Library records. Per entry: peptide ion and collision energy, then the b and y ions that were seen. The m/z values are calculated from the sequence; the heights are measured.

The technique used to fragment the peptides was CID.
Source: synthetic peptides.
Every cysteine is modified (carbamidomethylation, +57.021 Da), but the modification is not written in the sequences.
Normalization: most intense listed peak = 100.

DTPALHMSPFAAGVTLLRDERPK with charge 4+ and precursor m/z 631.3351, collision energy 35
Mz:200.637; int:1; assignment:y3 2+
Mz:215.450; int:2; assignment:y5 3+
Mz:217.082; int:12; assignment:b2
Mz:244.166; int:2; assignment:y2
Mz:265.158; int:2; assignment:y4 2+
Mz:305.179; int:1; assignment:y7 3+
Mz:314.135; int:2; assignment:b3
Mz:318.161; int:1; assignment:b6 2+
Mz:342.873; int:1; assignment:y8 3+
Mz:385.172; int:2; assignment:b4
Mz:400.267; int:2; assignment:y3
Mz:400.722; int:2; assignment:y6 2+
Mz:409.579; int:3; assignment:y10 3+
Mz:427.197; int:8; assignment:b8 2+
Mz:428.586; int:2; assignment:y11 3+
Mz:452.265; int:8; assignment:y12 3+
Mz:457.264; int:6; assignment:y7 2+
Mz:475.724; int:13; assignment:b9 2+
Mz:475.944; int:13; assignment:y13 3+
Mz:498.256; int:3; assignment:b5
Mz:513.806; int:11; assignment:y8 2+
Mz:529.309; int:9; assignment:y4
Mz:549.258; int:13; assignment:b10 2+
Mz:557.318; int:76; assignment:y15 3+
Mz:564.330; int:22; assignment:y9 2+
Mz:584.776; int:26; assignment:b11 2+
Mz:586.328; int:12; assignment:y16 3+
Mz:613.864; int:42; assignment:y10 2+
Mz:620.295; int:31; assignment:b12 2+
Mz:635.315; int:1; assignment:b6
Mz:642.375; int:100; assignment:y11 2+
Mz:644.336; int:4; assignment:y5
Mz:648.806; int:10; assignment:b13 2+
Mz:665.344; int:3; assignment:b19 3+
Mz:675.695; int:8; assignment:y18 3+
Mz:677.894; int:66; assignment:y12 2+
Mz:698.340; int:8; assignment:b14 2+
Mz:708.358; int:4; assignment:b20 3+
Mz:713.389; int:61; assignment:y19 3+
Mz:713.412; int:61; assignment:y13 2+
Mz:737.069; int:14; assignment:y20 3+
Mz:760.392; int:6; assignment:b21 3+
Mz:766.355; int:10; assignment:b7
Mz:786.946; int:15; assignment:y14 2+
Mz:800.437; int:3; assignment:y6
Mz:803.102; int:3; assignment:y22 3+
Mz:805.406; int:4; assignment:b16 2+
Mz:835.473; int:47; assignment:y15 2+
Mz:853.387; int:17; assignment:b8
Mz:878.989; int:4; assignment:y16 2+
Mz:913.521; int:1; assignment:y7
Mz:939.998; int:1; assignment:b18 2+
Mz:944.509; int:6; assignment:y17 2+
Mz:950.440; int:1; assignment:b9
Mz:997.512; int:3; assignment:b19 2+
Mz:1026.605; int:1; assignment:y8
Mz:1069.581; int:1; assignment:y19 2+
Mz:1097.508; int:3; assignment:b10
Mz:1127.653; int:1; assignment:y9
Mz:1153.625; int:1; assignment:y21 2+
Mz:1168.546; int:1; assignment:b11
Mz:1226.722; int:1; assignment:y10
Mz:1239.583; int:1; assignment:b12
Mz:1283.743; int:1; assignment:y11

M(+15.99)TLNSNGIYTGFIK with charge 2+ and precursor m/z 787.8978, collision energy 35
Mz:249.090; int:15; assignment:b2
Mz:260.197; int:6; assignment:y2
Mz:362.174; int:17; assignment:b3
Mz:407.265; int:6; assignment:y3
Mz:421.245; int:1; assignment:y7 2+
Mz:464.287; int:26; assignment:y4
Mz:476.217; int:17; assignment:b4
Mz:550.293; int:4; assignment:y10 2+
Mz:563.249; int:13; assignment:b5
Mz:565.334; int:43; assignment:y5
Mz:607.314; int:2; assignment:y11 2+
Mz:663.856; int:23; assignment:y12 2+
Mz:677.292; int:15; assignment:b6
Mz:714.380; int:9; assignment:y13 2+
Mz:728.398; int:98; assignment:y6
Mz:734.314; int:28; assignment:b7
Mz:841.482; int:12; assignment:y7
Mz:847.398; int:15; assignment:b8
Mz:898.503; int:45; assignment:y8
Mz:1010.461; int:11; assignment:b9
Mz:1012.546; int:30; assignment:y9
Mz:1099.578; int:63; assignment:y10
Mz:1111.509; int:7; assignment:b10
Mz:1213.621; int:100; assignment:y11
Mz:1315.599; int:7; assignment:b12
Mz:1326.705; int:27; assignment:y12
Mz:1427.753; int:7; assignment:y13
Mz:1428.683; int:15; assignment:b13

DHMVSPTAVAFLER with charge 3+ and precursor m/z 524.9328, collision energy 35
Mz:175.119; int:2; assignment:y1
Mz:209.126; int:1; assignment:y3 2+
Mz:242.105; int:1; assignment:b4 2+
Mz:253.093; int:1; assignment:b2
Mz:282.661; int:2; assignment:y4 2+
Mz:285.621; int:1; assignment:b5 2+
Mz:304.162; int:14; assignment:y2
Mz:318.179; int:4; assignment:y5 2+
Mz:334.147; int:1; assignment:b6 2+
Mz:367.713; int:8; assignment:y6 2+
Mz:384.671; int:3; assignment:b7 2+
Mz:403.232; int:4; assignment:y7 2+
Mz:417.246; int:17; assignment:y3
Mz:420.189; int:16; assignment:b8 2+
Mz:453.756; int:1; assignment:y8 2+
Mz:469.724; int:67; assignment:b9 2+
Mz:483.202; int:2; assignment:b4
Mz:502.282; int:1; assignment:y9 2+
Mz:505.242; int:100; assignment:b10 2+
Mz:545.798; int:1; assignment:y10 2+
Mz:564.314; int:60; assignment:y4
Mz:570.234; int:6; assignment:b5
Mz:578.776; int:14; assignment:b11 2+
Mz:635.318; int:69; assignment:b12 2+
Mz:635.351; int:69; assignment:y5
Mz:660.853; int:1; assignment:y12 2+
Mz:667.287; int:1; assignment:b6
Mz:699.840; int:8; assignment:b13 2+
Mz:734.420; int:8; assignment:y6
Mz:768.334; int:3; assignment:b7
Mz:805.457; int:2; assignment:y7
Mz:839.372; int:14; assignment:b8
Mz:906.504; int:1; assignment:y8
Mz:938.440; int:3; assignment:b9
Mz:1009.477; int:2; assignment:b10
Mz:1156.546; int:1; assignment:b11

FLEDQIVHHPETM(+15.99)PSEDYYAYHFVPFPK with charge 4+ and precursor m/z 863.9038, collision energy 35
Mz:244.166; int:6; assignment:y2
Mz:261.160; int:6; assignment:b2
Mz:294.181; int:1; assignment:y5 2+
Mz:345.520; int:1; assignment:y8 3+
Mz:369.199; int:1; assignment:y9 3+
Mz:390.202; int:4; assignment:b3
Mz:391.234; int:5; assignment:y3
Mz:406.208; int:1; assignment:b10 3+
Mz:423.554; int:1; assignment:y10 3+
Mz:436.245; int:21; assignment:y7 2+
Mz:449.223; int:1; assignment:b11 3+
Mz:477.908; int:1; assignment:y11 3+
Mz:488.287; int:56; assignment:y4
Mz:505.229; int:8; assignment:b4
Mz:516.250; int:1; assignment:y12 3+
Mz:517.777; int:13; assignment:y8 2+
Mz:553.295; int:10; assignment:y9 2+
Mz:559.265; int:1; assignment:y13 3+
Mz:560.283; int:4; assignment:b9 2+
Mz:564.268; int:1; assignment:b14 3+
Mz:587.355; int:25; assignment:y5
Mz:588.275; int:9; assignment:y14 3+
Mz:608.809; int:2; assignment:b10 2+
Mz:633.288; int:5; assignment:b5
Mz:634.827; int:7; assignment:y10 2+
Mz:636.293; int:1; assignment:b16 3+
Mz:669.638; int:2; assignment:y16 3+
Mz:673.330; int:20; assignment:b11 2+
Mz:674.635; int:8; assignment:b17 3+
Mz:703.320; int:1; assignment:y17 3+
Mz:716.358; int:58; assignment:y11 2+
Mz:723.854; int:8; assignment:b12 2+
Mz:734.424; int:54; assignment:y6
Mz:746.335; int:10; assignment:y18 3+
Mz:746.372; int:10; assignment:b6
Mz:783.344; int:16; assignment:b19 3+
Mz:797.372; int:40; assignment:b13 2+
Mz:824.372; int:26; assignment:y20 3+
Mz:838.393; int:4; assignment:y13 2+
Mz:845.440; int:7; assignment:b7
Mz:845.898; int:7; assignment:b14 2+
Mz:870.058; int:6; assignment:y21 3+
Mz:871.482; int:36; assignment:y7
Mz:881.909; int:13; assignment:y14 2+
Mz:930.436; int:62; assignment:y15 2+
Mz:940.776; int:25; assignment:y23 3+
Mz:956.087; int:56; assignment:b23 3+
Mz:982.499; int:16; assignment:b8
Mz:983.462; int:50; assignment:y24 3+
Mz:989.109; int:100; assignment:b24 3+
Mz:1003.953; int:10; assignment:y16 2+
Mz:1011.449; int:97; assignment:b17 2+
Mz:1021.804; int:56; assignment:y25 3+
Mz:1034.546; int:36; assignment:y8
Mz:1054.477; int:16; assignment:y17 2+
Mz:1064.818; int:21; assignment:y26 3+
Mz:1070.483; int:48; assignment:b26 3+
Mz:1092.981; int:64; assignment:b18 2+
Mz:1102.513; int:5; assignment:y27 3+
Mz:1102.834; int:5; assignment:b27 3+
Mz:1105.583; int:27; assignment:y9
Mz:1118.998; int:3; assignment:y18 2+
Mz:1119.558; int:51; assignment:b9
Mz:1167.525; int:40; assignment:y19 2+
Mz:1174.512; int:19; assignment:b19 2+
Mz:1210.031; int:50; assignment:b20 2+
Mz:1216.611; int:1; assignment:b10
Mz:1268.646; int:13; assignment:y10
Mz:1291.563; int:40; assignment:b21 2+
Mz:1304.584; int:8; assignment:y21 2+
Mz:1345.654; int:7; assignment:b11
Mz:1354.118; int:9; assignment:y22 2+
Mz:1360.092; int:1; assignment:b22 2+
Mz:1431.710; int:4; assignment:y11
Mz:1433.626; int:4; assignment:b23 2+
Mz:1446.701; int:2; assignment:b12
Mz:1474.689; int:1; assignment:y24 2+
Mz:1531.687; int:1; assignment:b25 2+
Mz:1532.203; int:1; assignment:y25 2+
Mz:1546.737; int:1; assignment:y12
Mz:1593.737; int:3; assignment:b13
Mz:1596.724; int:1; assignment:y26 2+
Mz:1675.779; int:1; assignment:y13
Mz:1762.811; int:1; assignment:y14
Mz:1859.864; int:2; assignment:y15

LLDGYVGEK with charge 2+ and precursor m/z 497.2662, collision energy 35
Mz:147.113; int:1; assignment:y1
Mz:227.175; int:21; assignment:b2
Mz:276.155; int:1; assignment:y2
Mz:298.158; int:1; assignment:y5 2+
Mz:326.669; int:1; assignment:y6 2+
Mz:333.177; int:3; assignment:y3
Mz:342.202; int:6; assignment:b3
Mz:384.182; int:1; assignment:y7 2+
Mz:399.224; int:1; assignment:b4
Mz:432.245; int:3; assignment:y4
Mz:440.724; int:1; assignment:y8 2+
Mz:562.287; int:1; assignment:b5
Mz:595.309; int:2; assignment:y5
Mz:652.330; int:11; assignment:y6
Mz:661.356; int:1; assignment:b6
Mz:718.377; int:1; assignment:b7
Mz:767.357; int:100; assignment:y7
Mz:847.420; int:1; assignment:b8
Mz:880.441; int:6; assignment:y8

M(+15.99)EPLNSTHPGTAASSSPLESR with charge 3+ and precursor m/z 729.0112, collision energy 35
Mz:262.151; int:7; assignment:y2
Mz:277.085; int:53; assignment:b2
Mz:301.169; int:8; assignment:y5 2+
Mz:374.138; int:4; assignment:b3
Mz:388.201; int:2; assignment:y7 2+
Mz:391.194; int:2; assignment:y3
Mz:431.717; int:3; assignment:y8 2+
Mz:467.235; int:12; assignment:y9 2+
Mz:487.222; int:9; assignment:b4
Mz:502.754; int:8; assignment:y10 2+
Mz:504.278; int:6; assignment:y4
Mz:512.232; int:4; assignment:b9 2+
Mz:540.743; int:5; assignment:b10 2+
Mz:553.278; int:2; assignment:y11 2+
Mz:591.266; int:6; assignment:b11 2+
Mz:601.265; int:90; assignment:b5
Mz:601.330; int:90; assignment:y5
Mz:630.315; int:100; assignment:y13 2+
Mz:662.304; int:37; assignment:b13 2+
Mz:688.297; int:43; assignment:b6
Mz:688.362; int:43; assignment:y6
Mz:698.844; int:23; assignment:y14 2+
Mz:705.820; int:27; assignment:b14 2+
Mz:749.336; int:15; assignment:b15 2+
Mz:749.368; int:15; assignment:y15 2+
Mz:775.394; int:53; assignment:y7
Mz:789.345; int:3; assignment:b7
Mz:792.852; int:81; assignment:b16 2+
Mz:792.884; int:81; assignment:y16 2+
Mz:841.378; int:17; assignment:b17 2+
Mz:849.906; int:80; assignment:y17 2+
Mz:862.427; int:54; assignment:y8
Mz:926.404; int:34; assignment:b8
Mz:933.464; int:20; assignment:y9
Mz:962.441; int:12; assignment:b19 2+
Mz:1004.501; int:13; assignment:y10
Mz:1005.957; int:8; assignment:b20 2+
Mz:1023.456; int:1; assignment:b9
Mz:1080.478; int:1; assignment:b10
Mz:1105.548; int:2; assignment:y11
Mz:1162.570; int:3; assignment:y12
Mz:1181.526; int:1; assignment:b11
Mz:1252.563; int:1; assignment:b12
Mz:1259.623; int:16; assignment:y13
Mz:1396.682; int:1; assignment:y14
Mz:1410.632; int:1; assignment:b14

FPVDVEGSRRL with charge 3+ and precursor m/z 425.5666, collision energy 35
Mz:132.102; int:1; assignment:y1
Mz:222.656; int:1; assignment:y3 2+
Mz:245.128; int:10; assignment:b2
Mz:266.172; int:1; assignment:y4 2+
Mz:288.203; int:1; assignment:y2
Mz:294.682; int:13; assignment:y5 2+
Mz:344.197; int:5; assignment:b3
Mz:359.204; int:2; assignment:y6 2+
Mz:408.738; int:25; assignment:y7 2+
Mz:444.304; int:1; assignment:y3
Mz:459.224; int:7; assignment:b4
Mz:466.251; int:27; assignment:y8 2+
Mz:515.786; int:100; assignment:y9 2+
Mz:558.292; int:1; assignment:b5
Mz:564.312; int:86; assignment:y10 2+
Mz:572.299; int:1; assignment:b10 2+
Mz:588.358; int:1; assignment:y5
Mz:687.335; int:2; assignment:b6
Mz:717.400; int:1; assignment:y6
Mz:931.496; int:1; assignment:y8

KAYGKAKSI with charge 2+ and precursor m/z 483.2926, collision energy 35
Mz:200.139; int:13; assignment:b2
Mz:219.134; int:25; assignment:y2
Mz:310.182; int:9; assignment:b6 2+
Mz:347.229; int:10; assignment:y3
Mz:363.203; int:9; assignment:b3
Mz:374.229; int:75; assignment:b7 2+
Mz:383.727; int:18; assignment:y7 2+
Mz:417.745; int:100; assignment:b8 2+
Mz:418.266; int:60; assignment:y4
Mz:419.245; int:28; assignment:y8 2+
Mz:420.224; int:9; assignment:b4
Mz:546.361; int:3; assignment:y5
Mz:548.319; int:20; assignment:b5
Mz:603.382; int:15; assignment:y6
Mz:619.356; int:16; assignment:b6
Mz:747.451; int:36; assignment:b7
Mz:766.446; int:58; assignment:y7
Mz:834.483; int:7; assignment:b8
Mz:837.483; int:69; assignment:y8

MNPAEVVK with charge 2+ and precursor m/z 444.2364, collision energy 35
Mz:147.113; int:1; assignment:y1
Mz:246.091; int:34; assignment:b2
Mz:246.181; int:34; assignment:y2
Mz:321.695; int:13; assignment:y6 2+
Mz:343.143; int:1; assignment:b3
Mz:345.250; int:1; assignment:y3
Mz:378.716; int:2; assignment:y7 2+
Mz:414.181; int:1; assignment:b4
Mz:474.292; int:1; assignment:y4
Mz:543.223; int:1; assignment:b5
Mz:545.329; int:1; assignment:y5
Mz:642.292; int:100; assignment:b6
Mz:642.382; int:100; assignment:y6
Mz:741.360; int:1; assignment:b7
Mz:756.425; int:7; assignment:y7

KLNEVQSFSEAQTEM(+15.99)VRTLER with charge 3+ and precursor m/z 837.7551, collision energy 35
Mz:242.186; int:1; assignment:b2
Mz:243.140; int:1; assignment:b4 2+
Mz:304.162; int:1; assignment:y2
Mz:356.229; int:2; assignment:b3
Mz:387.235; int:1; assignment:y6 2+
Mz:400.219; int:1; assignment:b7 2+
Mz:417.246; int:2; assignment:y3
Mz:485.272; int:6; assignment:b4
Mz:517.269; int:1; assignment:b9 2+
Mz:518.293; int:4; assignment:y4
Mz:525.274; int:1; assignment:y8 2+
Mz:575.798; int:4; assignment:y9 2+
Mz:581.791; int:1; assignment:b10 2+
Mz:584.340; int:11; assignment:b5
Mz:617.309; int:5; assignment:b11 2+
Mz:674.394; int:2; assignment:y5
Mz:675.346; int:22; assignment:y11 2+
Mz:681.338; int:3; assignment:b12 2+
Mz:712.399; int:9; assignment:b6
Mz:739.867; int:7; assignment:y12 2+
Mz:773.463; int:5; assignment:y6
Mz:783.383; int:27; assignment:y13 2+
Mz:796.384; int:8; assignment:b14 2+
Mz:799.431; int:10; assignment:b7
Mz:856.917; int:16; assignment:y14 2+
Mz:900.433; int:52; assignment:y15 2+
Mz:919.435; int:3; assignment:b16 2+
Mz:920.498; int:3; assignment:y7
Mz:946.499; int:8; assignment:b8
Mz:964.463; int:76; assignment:y16 2+
Mz:997.486; int:6; assignment:b17 2+
Mz:1013.997; int:67; assignment:y17 2+
Mz:1033.531; int:4; assignment:b9
Mz:1048.010; int:10; assignment:b18 2+
Mz:1049.541; int:2; assignment:y8
Mz:1078.518; int:30; assignment:y18 2+
Mz:1104.552; int:31; assignment:b19 2+
Mz:1135.540; int:100; assignment:y19 2+
Mz:1150.589; int:1; assignment:y9
Mz:1162.574; int:9; assignment:b10
Mz:1169.073; int:18; assignment:b20 2+
Mz:1192.082; int:66; assignment:y20 2+
Mz:1233.611; int:2; assignment:b11
Mz:1278.647; int:1; assignment:y10
Mz:1349.684; int:1; assignment:y11
Mz:1361.670; int:1; assignment:b12
Mz:1462.717; int:1; assignment:b13
Mz:1565.759; int:1; assignment:y13
Mz:1591.760; int:2; assignment:b14
Mz:1738.795; int:1; assignment:b15
Mz:1799.859; int:1; assignment:y15

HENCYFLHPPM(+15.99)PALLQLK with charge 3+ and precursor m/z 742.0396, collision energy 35
Mz:251.173; int:1; assignment:y4 2+
Mz:260.197; int:2; assignment:y2
Mz:267.109; int:5; assignment:b2
Mz:271.095; int:1; assignment:b4 2+
Mz:343.234; int:1; assignment:y6 2+
Mz:352.626; int:1; assignment:b5 2+
Mz:381.152; int:1; assignment:b3
Mz:388.255; int:1; assignment:y3
Mz:391.760; int:1; assignment:y7 2+
Mz:426.161; int:1; assignment:b6 2+
Mz:465.278; int:1; assignment:y8 2+
Mz:501.340; int:2; assignment:y4
Mz:513.804; int:6; assignment:y9 2+
Mz:541.182; int:2; assignment:b4
Mz:551.232; int:18; assignment:b8 2+
Mz:562.331; int:100; assignment:y10 2+
Mz:599.759; int:3; assignment:b9 2+
Mz:614.424; int:1; assignment:y5
Mz:630.860; int:6; assignment:y11 2+
Mz:648.285; int:1; assignment:b10 2+
Mz:685.461; int:4; assignment:y6
Mz:687.402; int:2; assignment:y12 2+
Mz:704.246; int:3; assignment:b5
Mz:721.803; int:12; assignment:b11 2+
Mz:760.937; int:5; assignment:y13 2+
Mz:782.513; int:10; assignment:y7
Mz:805.848; int:4; assignment:b13 2+
Mz:842.468; int:5; assignment:y14 2+
Mz:851.314; int:6; assignment:b6
Mz:862.390; int:12; assignment:b14 2+
Mz:918.932; int:7; assignment:b15 2+
Mz:922.484; int:8; assignment:y15 2+
Mz:929.549; int:2; assignment:y8
Mz:964.398; int:23; assignment:b7
Mz:1026.602; int:9; assignment:y9
Mz:1039.503; int:10; assignment:b17 2+
Mz:1044.026; int:23; assignment:y17 2+
Mz:1101.457; int:48; assignment:b8
Mz:1123.654; int:21; assignment:y10
Mz:1198.510; int:1; assignment:b9
Mz:1260.713; int:1; assignment:y11
Mz:1373.797; int:1; assignment:y12